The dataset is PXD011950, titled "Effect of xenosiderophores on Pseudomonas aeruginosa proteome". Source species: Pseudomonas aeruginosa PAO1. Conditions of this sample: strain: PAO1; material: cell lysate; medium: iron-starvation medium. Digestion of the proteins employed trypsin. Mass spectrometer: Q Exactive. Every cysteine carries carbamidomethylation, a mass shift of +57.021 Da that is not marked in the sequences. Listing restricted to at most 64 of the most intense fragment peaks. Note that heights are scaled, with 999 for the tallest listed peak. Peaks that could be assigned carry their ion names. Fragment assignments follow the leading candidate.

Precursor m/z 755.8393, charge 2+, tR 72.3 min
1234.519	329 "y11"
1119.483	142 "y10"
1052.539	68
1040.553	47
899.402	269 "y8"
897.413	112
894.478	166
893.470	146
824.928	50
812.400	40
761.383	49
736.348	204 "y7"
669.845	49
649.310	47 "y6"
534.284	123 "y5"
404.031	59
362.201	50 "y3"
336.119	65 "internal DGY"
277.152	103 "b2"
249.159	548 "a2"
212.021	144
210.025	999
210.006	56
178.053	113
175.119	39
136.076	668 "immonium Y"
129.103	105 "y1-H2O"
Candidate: YLDGYYSDTANTK
ID confidence: firm
Modifications: none
Elemental formula: C67H95N15O25
Calculated monoisotopic mass: 1509.6624 Da
Share of listed intensity explained: 55%
Cleavages seen: 7 of 12
Protein match: Probable TonB-dependent receptor (PA4156, Q9HWM5)
Order not shown by the fragments: Y1-L2, G4-Y5, T9-A10, N11-K13